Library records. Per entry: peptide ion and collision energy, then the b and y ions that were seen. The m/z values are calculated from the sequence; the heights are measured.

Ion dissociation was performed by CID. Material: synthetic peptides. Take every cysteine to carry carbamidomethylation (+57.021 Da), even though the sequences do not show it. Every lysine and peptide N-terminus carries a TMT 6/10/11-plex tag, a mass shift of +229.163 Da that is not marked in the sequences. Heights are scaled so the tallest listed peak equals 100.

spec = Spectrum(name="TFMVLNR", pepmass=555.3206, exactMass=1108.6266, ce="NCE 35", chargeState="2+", data=[(175.119, 20, "y1"), (289.162, 4, "y2"), (331.218, 22, "b1"), (402.246, 8, "y3"), (478.286, 21, "b2"), (501.314, 12, "y4"), (609.327, 60, "b3"), (632.355, 19, "y5"), (708.395, 100, "b4"), (779.423, 47, "y6"), (821.479, 61, "b5"), (935.522, 44, "b6")])

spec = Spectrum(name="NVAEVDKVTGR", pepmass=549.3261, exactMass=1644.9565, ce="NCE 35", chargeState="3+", data=[(175.119, 2, "y1"), (232.140, 1, "y2"), (333.188, 2, "y3"), (344.213, 7, "b1"), (395.261, 100, "y5^2"), (432.257, 2, "y4"), (443.282, 8, "b2"), (452.774, 3, "y6^2"), (502.309, 37, "y7^2"), (514.319, 7, "b3"), (566.830, 2, "y8^2"), (602.348, 10, "y9^2"), (607.861, 21, "b7^2"), (643.361, 26, "b4"), (651.883, 11, "y10^2"), (657.395, 16, "b8^2"), (707.919, 9, "b9^2"), (736.430, 21, "b10^2"), (742.430, 3, "b5"), (789.514, 3, "y5"), (857.457, 32, "b6")])

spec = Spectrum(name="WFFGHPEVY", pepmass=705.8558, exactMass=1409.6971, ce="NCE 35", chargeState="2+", data=[(281.150, 2, "y2"), (416.250, 2, "b1"), (452.737, 14, "b5^2"), (501.263, 2, "b6^2"), (507.245, 25, "y4"), (563.318, 2, "b2"), (565.785, 82, "b7^2"), (615.319, 100, "b8^2"), (710.386, 3, "b3"), (767.408, 10, "b4"), (904.467, 66, "b5")])

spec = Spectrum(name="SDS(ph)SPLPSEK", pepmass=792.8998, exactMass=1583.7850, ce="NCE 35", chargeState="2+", data=[(317.202, 6, "b1"), (376.276, 27, "y1"), (432.229, 71, "b2"), (450.274, 3, "y6^2"), (505.318, 10, "y2"), (592.350, 5, "y3"), (599.228, 4, "b3"), (634.802, 5, "y9^2"), (686.260, 4, "b4"), (689.403, 96, "y4"), (783.312, 35, "b5"), (802.487, 10, "y5"), (896.396, 34, "b6"), (899.540, 65, "y6"), (986.572, 100, "y7"), (1080.481, 1, "b8"), (1153.570, 25, "y8"), (1209.524, 8, "b9"), (1268.597, 1, "y9")])